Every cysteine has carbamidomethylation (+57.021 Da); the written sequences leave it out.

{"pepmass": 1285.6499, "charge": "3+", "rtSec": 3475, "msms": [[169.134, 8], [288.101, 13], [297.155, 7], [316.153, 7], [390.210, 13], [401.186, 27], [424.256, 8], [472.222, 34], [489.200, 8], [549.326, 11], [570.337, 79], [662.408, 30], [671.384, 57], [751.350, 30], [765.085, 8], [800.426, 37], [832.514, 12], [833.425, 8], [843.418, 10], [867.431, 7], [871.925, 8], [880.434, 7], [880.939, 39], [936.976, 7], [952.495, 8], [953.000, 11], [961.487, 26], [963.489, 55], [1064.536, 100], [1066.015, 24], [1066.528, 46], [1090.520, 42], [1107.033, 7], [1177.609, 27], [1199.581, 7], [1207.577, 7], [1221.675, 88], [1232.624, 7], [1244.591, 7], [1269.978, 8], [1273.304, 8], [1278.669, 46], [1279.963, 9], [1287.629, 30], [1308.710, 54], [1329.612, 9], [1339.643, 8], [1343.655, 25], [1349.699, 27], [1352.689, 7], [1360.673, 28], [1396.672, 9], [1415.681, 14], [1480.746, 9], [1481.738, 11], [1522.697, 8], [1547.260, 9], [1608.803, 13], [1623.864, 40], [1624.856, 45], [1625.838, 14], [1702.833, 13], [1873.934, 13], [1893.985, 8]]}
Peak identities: 570.337: y5, 671.384: y6 +T, 800.426: y7 +E, 963.489: y8 +Y, 1064.536: y9 +T, 1278.669: y11 +TL, 1349.699: y12 +A, 1480.746: y13 +M, 1608.803: y14 +Q, 952.495: y17^2 +PVV, 1339.643: b22^2, 1066.015: b17-17^2, 1279.963: precursor-17^3, 424.256: int. PVVQ, 489.200: int. PFED, 953.000: y17^2 M+1, 1481.738: y13 M+1
Call: [Acetyl]-M[Oxidation]QRLIEKYNQPFEDTPVVQMATLTYETPQGLR
Confidence in the match: more likely than not
Runners-up: M[Oxidation]QRLIEK[Acetyl]YNQPFEDTPVVQMATLTYETPQGLR (less likely)
The site of the modification is ambiguous.
From protein: Holliday junction recognition protein (HJURP, Q8NCD3); Neutral mass: 3853.928 Da

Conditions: The sample comes from Homo sapiens. Experimental condition: strain: U2OS; material: cells; method: Q Exactive HF; fraction: F5. Digestion: trypsin. The fragments were produced by HCD.